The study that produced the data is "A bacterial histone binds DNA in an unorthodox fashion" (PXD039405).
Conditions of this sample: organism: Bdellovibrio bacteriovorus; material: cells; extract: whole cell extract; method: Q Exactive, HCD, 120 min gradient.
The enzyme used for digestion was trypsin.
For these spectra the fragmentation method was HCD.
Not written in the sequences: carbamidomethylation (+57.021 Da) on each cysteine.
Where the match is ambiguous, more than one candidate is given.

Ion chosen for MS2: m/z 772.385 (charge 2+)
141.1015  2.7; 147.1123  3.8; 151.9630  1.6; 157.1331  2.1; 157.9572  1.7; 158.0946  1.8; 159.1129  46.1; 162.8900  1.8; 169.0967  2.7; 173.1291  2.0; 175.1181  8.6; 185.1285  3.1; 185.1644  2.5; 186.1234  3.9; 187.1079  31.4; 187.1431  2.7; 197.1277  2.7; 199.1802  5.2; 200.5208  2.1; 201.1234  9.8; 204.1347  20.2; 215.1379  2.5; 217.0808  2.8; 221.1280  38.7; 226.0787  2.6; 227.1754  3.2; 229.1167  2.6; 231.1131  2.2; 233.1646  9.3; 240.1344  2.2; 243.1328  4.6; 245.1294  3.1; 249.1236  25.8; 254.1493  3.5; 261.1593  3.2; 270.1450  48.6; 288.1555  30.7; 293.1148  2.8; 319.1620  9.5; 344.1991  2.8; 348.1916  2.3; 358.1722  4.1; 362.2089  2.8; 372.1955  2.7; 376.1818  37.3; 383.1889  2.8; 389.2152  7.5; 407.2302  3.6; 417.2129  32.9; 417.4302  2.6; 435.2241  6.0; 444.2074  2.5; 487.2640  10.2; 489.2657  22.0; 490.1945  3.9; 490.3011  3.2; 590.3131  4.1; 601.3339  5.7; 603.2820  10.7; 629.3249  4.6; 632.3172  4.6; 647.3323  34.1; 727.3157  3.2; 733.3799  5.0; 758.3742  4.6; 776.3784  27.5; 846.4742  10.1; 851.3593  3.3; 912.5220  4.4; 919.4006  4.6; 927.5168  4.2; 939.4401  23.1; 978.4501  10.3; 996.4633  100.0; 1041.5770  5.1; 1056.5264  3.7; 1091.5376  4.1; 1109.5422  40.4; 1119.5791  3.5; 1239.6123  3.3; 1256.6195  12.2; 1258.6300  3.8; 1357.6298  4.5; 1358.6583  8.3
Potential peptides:
- SVTFLGYEGTIGDGK	99%
Modifications: none
Chemical formula: C69H106N16O24
Calculated mass: 1542.7566 Da
From protein: Alanine--tRNA ligase (alaS, P61698)
Residues: 472-486
Organism: Bdellovibrio bacteriovorus
Observed mass: 1542.755 Da
Stretches of unproven order: S1-V2
Marked peaks:
ion	m/z
y1	147.1123
a2	159.1129
b2-18	169.0967
int(VT-28)	173.1291
y2-18	186.1234
b2	187.1079
int(TI-28)	187.1431
int(TI-18)	197.1277
int(VT)	201.1234
y2	204.1347
int(TI)	215.1379
int(TF-28)	221.1280
int(TF-18)	231.1131
int(FL-28)	233.1646
int(TF)	249.1236
int(FL)	261.1593
b3-18	270.1450
b3	288.1555
int(YE)	293.1148
y3	319.1620
int(TFL-18)	344.1991
int(VTF)	348.1916
y4-18	358.1722
int(TFL)	362.2089
y4	376.1818
a4	407.2302
b4-18	417.2129
b4	435.2241
y5	489.2657
y6	590.3131
y7-18	629.3249
y7	647.3323
y8-18	758.3742
y8	776.3784
y9	939.4401
y10-18	978.4501
y10	996.4633
y11-18	1091.5376
y11	1109.5422
y12	1256.6195